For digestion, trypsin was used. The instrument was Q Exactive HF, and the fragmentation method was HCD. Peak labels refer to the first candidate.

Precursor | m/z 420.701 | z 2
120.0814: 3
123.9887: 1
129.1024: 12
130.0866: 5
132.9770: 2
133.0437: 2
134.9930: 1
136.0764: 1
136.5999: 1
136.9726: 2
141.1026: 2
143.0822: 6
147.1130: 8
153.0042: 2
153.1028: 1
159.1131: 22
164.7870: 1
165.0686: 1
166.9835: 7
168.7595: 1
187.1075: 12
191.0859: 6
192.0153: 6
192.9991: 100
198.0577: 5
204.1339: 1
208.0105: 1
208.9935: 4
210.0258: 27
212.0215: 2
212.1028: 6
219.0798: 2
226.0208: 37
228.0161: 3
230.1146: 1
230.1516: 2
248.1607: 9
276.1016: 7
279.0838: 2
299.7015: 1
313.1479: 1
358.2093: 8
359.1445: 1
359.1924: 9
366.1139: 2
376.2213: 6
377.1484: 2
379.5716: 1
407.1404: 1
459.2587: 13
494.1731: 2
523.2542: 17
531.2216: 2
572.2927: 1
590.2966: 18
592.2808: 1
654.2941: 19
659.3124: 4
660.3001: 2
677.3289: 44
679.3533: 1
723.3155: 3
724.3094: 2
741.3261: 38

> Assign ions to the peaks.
{"147.1130": "y1", "248.1607": "y2", "376.2213": "y3", "523.2542": "y4", "654.2941": "y5", "741.3261": "y6", "187.1075": "b2", "129.1024": "y1-H2O", "130.0866": "y1-NH3", "230.1516": "y2-H2O", "358.2093": "y3-H2O", "359.1924": "y3-NH3", "459.2587": "y4-CH4SO", "590.2966": "y5-CH4SO", "677.3289": "y6-CH4SO", "723.3155": "y6-H2O", "159.1131": "a2", "366.1139": "internal SMM(+15.99)", "377.1484": "internal M(+15.99)QT", "407.1404": "internal MM(+15.99)Q", "494.1731": "internal SMM(+15.99)Q"}

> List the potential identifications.
  VSMM(+15.99)QTK (confidence 99%)

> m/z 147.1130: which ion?
Peak m/z 147.1130 -> y1: the last residue (K), charge 1+.